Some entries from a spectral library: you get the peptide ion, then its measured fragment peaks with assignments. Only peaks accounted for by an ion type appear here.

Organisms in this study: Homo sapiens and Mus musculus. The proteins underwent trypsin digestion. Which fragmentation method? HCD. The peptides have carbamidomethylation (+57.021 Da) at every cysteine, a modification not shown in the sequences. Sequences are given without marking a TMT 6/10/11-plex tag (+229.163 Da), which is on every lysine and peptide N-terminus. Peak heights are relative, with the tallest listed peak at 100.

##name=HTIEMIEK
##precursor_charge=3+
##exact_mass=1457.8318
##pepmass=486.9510
Mass	RelativeIntensity	assignment
110.07	3.0	H immonium
184.12	3.5	b1²⁺
187.14	2.8	int TI-CO
215.14	5.1	int TI
225.64	6.8	b2-H2O²⁺
230.17	40.2	whole tag
233.09	4.4	int EM-CO
234.64	10.5	b2²⁺
243.13	3.1	int IE
261.09	3.0	int EM
282.18	5.6	b3-H2O²⁺
291.18	9.1	b3²⁺
339.23	6.9	a1
346.70	4.3	b4-H2O²⁺
355.71	42.8	b4²⁺
367.23	40.1	b1
376.28	52.6	y1
421.23	3.8	b5²⁺
440.28	4.2	a2
450.27	16.1	b2-H2O
468.28	49.0	b2
505.32	100.0	y2
553.37	3.4	a3
563.35	6.7	b3-H2O
581.36	18.2	b3
618.40	36.8	y3
682.41	7.0	a4
692.39	3.5	b4-H2O
710.40	57.7	b4
749.44	16.6	y4
813.45	5.4	a5
841.44	15.3	b5
860.48	3.5	y5-H2O
878.48	7.7	y5
Reliability: secure, 99%

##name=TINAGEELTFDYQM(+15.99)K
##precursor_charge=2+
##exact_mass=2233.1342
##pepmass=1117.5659
Mass	RelativeIntensity	assignment
230.17	100.0	whole tag
303.22	13.3	a1
331.22	36.6	b1
376.27	58.7	y1
416.31	11.6	a2
444.30	14.7	b2
558.35	12.7	b3
686.40	12.8	b5
750.43	31.0	y4-CH4SO
815.44	15.2	b6
944.49	16.7	b7
1085.57	44.7	precursor-CH4SO²⁺
1420.70	15.4	b11
Reliability: probable, 90%

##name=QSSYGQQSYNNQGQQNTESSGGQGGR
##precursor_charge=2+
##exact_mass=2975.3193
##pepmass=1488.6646
Mass	RelativeIntensity	assignment
158.09	8.3	y1-NH3
175.12	19.9	y1
186.09	6.7	int GQ
230.17	80.2	whole tag
232.14	8.4	y2
272.14	8.6	y3-NH3
289.16	25.2	y3
330.23	45.6	a1
358.23	100.0	b1
417.27	12.3	a2
445.26	48.5	b2
474.24	17.5	y5
504.30	25.9	a3
514.28	12.1	b3-H2O
531.26	27.0	y6
532.29	69.7	b3
618.30	29.8	y7
667.36	24.3	a4
677.35	14.0	b4-H2O
688.31	8.4	y8-NH3
695.36	37.4	b4
705.32	64.5	y8
752.38	31.5	b5
834.36	21.1	y9
852.44	19.8	a6
880.43	43.8	b6
935.41	24.6	y10
1008.49	30.1	b7
1009.49	35.8	b7 13C
1032.42	13.2	y11-NH3
1049.45	17.2	y11
1095.52	21.6	b8
1177.51	18.5	y12
1258.57	9.4	b9
1362.58	22.0	y14
1363.59	26.1	y14 13C
1372.64	13.7	b10
1472.63	24.6	y15-H2O
1486.66	10.3	b11
Reliability: secure, 99%

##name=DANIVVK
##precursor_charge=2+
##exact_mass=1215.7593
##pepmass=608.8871
Mass	RelativeIntensity	assignment
230.17	100.0	whole tag
345.20	39.8	b1
376.28	63.7	y1
388.24	8.5	a2
416.24	15.6	b2
475.35	37.5	y2
502.29	5.7	a3
530.28	49.1	b3
574.41	35.4	y3
599.88	7.9	precursor-H2O²⁺
600.37	25.3	precursor-NH3²⁺
615.37	27.6	a4
643.36	45.9	b4
687.50	8.0	y4
742.43	41.0	b5
801.54	9.5	y5
841.50	22.3	b6
872.58	15.4	y6
Reliability: secure, 99%

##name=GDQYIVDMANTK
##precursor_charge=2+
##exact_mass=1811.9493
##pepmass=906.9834
Mass	RelativeIntensity	assignment
230.17	100.0	whole tag
287.19	5.9	b1
374.22	9.4	a2
376.28	34.4	y1
402.22	42.4	b2
477.32	12.4	y2
502.28	8.5	a3
530.28	21.1	b3
591.37	9.8	y3
662.40	9.0	y4
665.35	18.1	a4
693.34	32.5	b4
778.42	9.2	a5
793.44	13.4	y5
806.42	20.4	b5
1007.53	7.5	y7
1008.54	8.0	y7 13C
1020.52	21.6	b7
1021.52	22.9	b7 13C
1151.56	4.2	b8
Reliability: secure, 99%

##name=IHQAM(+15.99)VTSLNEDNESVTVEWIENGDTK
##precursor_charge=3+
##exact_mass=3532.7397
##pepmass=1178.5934
Mass	RelativeIntensity	assignment
230.17	64.6	whole tag
244.09	19.4	int NE
343.25	20.7	b1
359.12	12.0	int NED
376.27	41.3	y1
413.72	24.0	b5²⁺
452.31	10.2	a2
463.26	22.4	b6²⁺
477.32	100.0	y2
480.31	26.6	b2
548.29	18.3	b8-H2O²⁺
557.30	10.5	b8²⁺
592.34	15.6	y3
608.38	17.2	b3
649.37	34.0	y4
670.87	13.2	b10²⁺
679.41	27.5	b4
735.39	12.7	b11²⁺
762.44	18.8	b5-CH4SO
763.42	47.8	y5
792.90	14.1	b12²⁺
826.43	19.7	b5
874.45	18.4	y6-H2O
892.46	56.4	y6
914.44	23.4	b14²⁺
925.51	25.4	b6
948.95	14.1	b15-H2O²⁺
949.43	11.5	b15-NH3²⁺
1005.54	41.8	y7
1026.56	16.4	b7
1113.59	12.2	b8
1173.60	12.7	y8-H2O
1191.62	37.5	y8
1320.66	27.4	y9
1419.74	16.9	y10
1520.78	20.3	y11
Reliability: probable, 90%